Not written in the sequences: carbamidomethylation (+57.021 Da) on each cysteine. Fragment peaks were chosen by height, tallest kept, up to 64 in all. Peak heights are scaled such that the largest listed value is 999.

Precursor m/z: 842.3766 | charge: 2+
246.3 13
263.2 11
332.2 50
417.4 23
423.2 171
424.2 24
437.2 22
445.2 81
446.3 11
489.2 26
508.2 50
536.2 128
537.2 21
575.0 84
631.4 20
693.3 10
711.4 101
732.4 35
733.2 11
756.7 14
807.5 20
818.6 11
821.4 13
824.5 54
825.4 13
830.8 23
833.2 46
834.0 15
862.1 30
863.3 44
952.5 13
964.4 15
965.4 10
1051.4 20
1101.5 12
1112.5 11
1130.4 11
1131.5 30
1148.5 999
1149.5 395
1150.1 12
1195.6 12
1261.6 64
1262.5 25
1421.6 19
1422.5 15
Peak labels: 423.2 b3, 424.2 b3 iso1, 489.2 y4, 508.2 a4, 536.2 b4, 537.2 b4 iso1, 575.0 y10++, 711.4 y12++, 732.4 y6, 733.2 y6 iso1, 833.2 precursor-H2O++, 863.3 y7, 1051.4 y9, 1131.5 y10-NH3, 1148.5 y10, 1149.5 y10 iso1, 1261.6 y11, 1262.5 y11 iso1
Top candidate: YVCIPSTMNEGQER (99%)
Molecular formula: C69H110N20O25S2
Intensity explained: 80%
Bond coverage: 7 of 13
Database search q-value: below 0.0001

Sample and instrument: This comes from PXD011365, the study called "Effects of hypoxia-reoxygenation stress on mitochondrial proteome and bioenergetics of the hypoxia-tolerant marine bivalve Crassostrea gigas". Origin (species): Magallana gigas. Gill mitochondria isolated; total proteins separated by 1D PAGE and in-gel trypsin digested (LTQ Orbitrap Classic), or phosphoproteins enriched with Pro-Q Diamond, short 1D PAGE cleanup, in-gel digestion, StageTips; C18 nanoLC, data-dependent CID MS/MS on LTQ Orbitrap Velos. Sample details: material: gill mitochondria; extract: phosphoprotein-enriched mitochondrial proteins. Protease: trypsin. Fragment masses are of low resolution, good to about 0.5 m/z.